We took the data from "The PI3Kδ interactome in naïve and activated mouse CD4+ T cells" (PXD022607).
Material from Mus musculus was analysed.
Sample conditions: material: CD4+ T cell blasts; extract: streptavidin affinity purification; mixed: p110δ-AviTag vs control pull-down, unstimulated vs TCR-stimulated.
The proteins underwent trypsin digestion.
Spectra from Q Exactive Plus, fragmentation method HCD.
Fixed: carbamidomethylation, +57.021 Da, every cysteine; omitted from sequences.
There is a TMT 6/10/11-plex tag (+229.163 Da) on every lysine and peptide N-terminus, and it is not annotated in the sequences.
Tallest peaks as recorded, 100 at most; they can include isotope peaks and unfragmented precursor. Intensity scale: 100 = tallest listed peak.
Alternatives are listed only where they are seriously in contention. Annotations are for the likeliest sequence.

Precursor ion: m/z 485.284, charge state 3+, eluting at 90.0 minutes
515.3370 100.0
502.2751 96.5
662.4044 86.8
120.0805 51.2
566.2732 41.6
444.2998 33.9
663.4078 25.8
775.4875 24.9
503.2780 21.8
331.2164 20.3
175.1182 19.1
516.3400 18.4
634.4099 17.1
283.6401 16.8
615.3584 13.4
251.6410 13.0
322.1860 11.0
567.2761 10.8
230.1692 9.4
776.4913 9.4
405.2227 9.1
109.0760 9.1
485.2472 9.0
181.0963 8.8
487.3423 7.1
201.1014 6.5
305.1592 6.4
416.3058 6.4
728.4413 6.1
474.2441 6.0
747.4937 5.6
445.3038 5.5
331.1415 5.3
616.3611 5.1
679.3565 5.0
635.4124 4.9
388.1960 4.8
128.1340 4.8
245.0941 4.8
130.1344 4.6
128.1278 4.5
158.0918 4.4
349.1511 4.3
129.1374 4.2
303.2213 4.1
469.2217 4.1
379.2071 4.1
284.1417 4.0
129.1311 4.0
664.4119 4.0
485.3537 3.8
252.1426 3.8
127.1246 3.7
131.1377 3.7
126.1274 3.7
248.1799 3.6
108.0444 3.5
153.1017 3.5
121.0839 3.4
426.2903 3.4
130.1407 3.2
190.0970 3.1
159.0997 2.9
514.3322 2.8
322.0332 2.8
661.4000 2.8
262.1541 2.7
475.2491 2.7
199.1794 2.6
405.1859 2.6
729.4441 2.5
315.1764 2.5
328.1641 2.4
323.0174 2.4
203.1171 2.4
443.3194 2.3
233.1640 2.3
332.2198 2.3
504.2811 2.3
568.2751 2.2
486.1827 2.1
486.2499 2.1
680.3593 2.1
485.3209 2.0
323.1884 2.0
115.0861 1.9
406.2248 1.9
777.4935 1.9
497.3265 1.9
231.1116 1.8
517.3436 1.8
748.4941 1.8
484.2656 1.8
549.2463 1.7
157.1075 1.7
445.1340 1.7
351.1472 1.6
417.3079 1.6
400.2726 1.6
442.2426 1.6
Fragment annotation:
- 175.1182: y1 +R
- 322.1860: y2 +F
- 469.2217: y3 +M(ox)
- 566.2732: y4 +P
- 283.6401: y4++
- 679.3565: y5 +L
- 331.2164: b1 +T
- 444.2998: b2 +I
- 515.3370: b3 +A
- 662.4044: b4 +F
- 775.4875: b5 +L
- 157.1075: y1-H2O
- 158.0918: y1-NH3
- 305.1592: y2-NH3
- 405.2227: y3-CH4SO
- 502.2751: y4-CH4SO
- 549.2463: y4-NH3
- 251.6410: y4-CH4SO++
- 615.3584: y5-CH4SO
- 728.4413: y6-CH4SO
- 426.2903: b2-H2O
- 497.3265: b3-H2O
- 303.2213: a1
- 416.3058: a2
- 487.3423: a3
- 634.4099: a4
- 747.4937: a5
- 245.0941: int. PM(ox)
- 120.0805: imm F
- 230.1692: whole tag
- 126.1274: reporter ion
- 127.1246: reporter ion
- 128.1278: reporter ion
- 128.1340: reporter ion
- 129.1311: reporter ion
- 129.1374: reporter ion
- 130.1344: reporter ion
- 130.1407: reporter ion
- 131.1377: reporter ion
- 121.0839: imm F isotope
- 252.1426: y4-CH4SO++ isotope
- 284.1417: y4++ isotope
- 323.1884: y2 isotope
- 332.2198: b1 isotope
- 406.2248: y3-CH4SO isotope
- 417.3079: a2 isotope
- 445.3038: b2 isotope
- 503.2780: y4-CH4SO isotope
- 504.2811: y4-CH4SO 2nd isotope
- 516.3400: b3 isotope
- 517.3436: b3 2nd isotope
- 567.2761: y4 isotope
- 568.2751: y4 2nd isotope
- 616.3611: y5-CH4SO isotope
- 635.4124: a4 isotope
- 663.4078: b4 isotope
- 664.4119: b4 2nd isotope
- 680.3593: y5 isotope
- 729.4441: y6-CH4SO isotope
- 748.4941: a5 isotope
- 776.4913: b5 isotope
- 777.4935: b5 2nd isotope
Top candidate: TIAFLLPM(ox)FR
ID confidence: 99%
Next best: none in contention
Mods: oxidation on M8
Chemical formula: C67[13C]4H113N14[15N]O15S
Explained intensity: 86%
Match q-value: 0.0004
Order not shown by the fragments: none